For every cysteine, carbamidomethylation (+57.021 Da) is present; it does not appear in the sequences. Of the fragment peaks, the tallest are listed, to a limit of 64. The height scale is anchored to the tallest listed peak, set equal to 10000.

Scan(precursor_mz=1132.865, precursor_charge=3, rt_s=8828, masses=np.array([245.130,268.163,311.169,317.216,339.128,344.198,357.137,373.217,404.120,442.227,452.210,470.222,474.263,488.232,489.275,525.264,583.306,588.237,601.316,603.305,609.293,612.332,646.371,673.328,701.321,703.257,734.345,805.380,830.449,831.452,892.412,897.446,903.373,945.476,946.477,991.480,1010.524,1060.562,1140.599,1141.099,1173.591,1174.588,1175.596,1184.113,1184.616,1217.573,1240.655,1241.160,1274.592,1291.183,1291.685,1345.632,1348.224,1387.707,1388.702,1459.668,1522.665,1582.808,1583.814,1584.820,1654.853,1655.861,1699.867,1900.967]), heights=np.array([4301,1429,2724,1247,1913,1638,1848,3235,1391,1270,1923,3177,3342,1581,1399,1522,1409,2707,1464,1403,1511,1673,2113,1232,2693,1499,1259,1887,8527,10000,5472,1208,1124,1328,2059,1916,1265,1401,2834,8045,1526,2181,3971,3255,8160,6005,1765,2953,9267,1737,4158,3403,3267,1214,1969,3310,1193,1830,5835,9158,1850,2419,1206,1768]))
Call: ESASILPETMEDSLFSSLNAGPEVSAMETPTR
Reliability: 0.90
Monoisotopic mass: 3395.5749 Da
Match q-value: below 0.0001
From protein: Nuclear pore complex protein Nup133 (NUP133, A0A671TRN4)
Position in protein: 456-487
Species: Sparus aurata
Precursor neutral mass: 3395.573 Da
Order taken from the database: E1-I5, P7-L18, P22-E23, P30-R32
Annotated peaks:
b4-H2O+	357.137
y3+	373.217
b5-H2O+	470.222
y4+	474.263
b5+	488.232
b6-H2O+	583.306
b6+	601.316
y5+	603.305
y11++	609.293
PETMED internal	703.257
y6+	734.345
y7+	805.380
y8+	892.412
y9+	991.480
y11+	1217.573
y12+	1274.592
y13+	1345.632
y14+	1459.668
Likely also present: ALAGCDLLTISPGLLAELSQDHSTVSVTLDVAK (3+), giving y3+ 317.216, b6+ 588.237, y6+ 646.371, b7+ 701.321, y16+ 1699.867

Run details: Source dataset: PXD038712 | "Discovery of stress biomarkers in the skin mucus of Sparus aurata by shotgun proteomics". The sample originates from Sparus aurata. The peptides result from digestion with trypsin. Spectra from Q Exactive.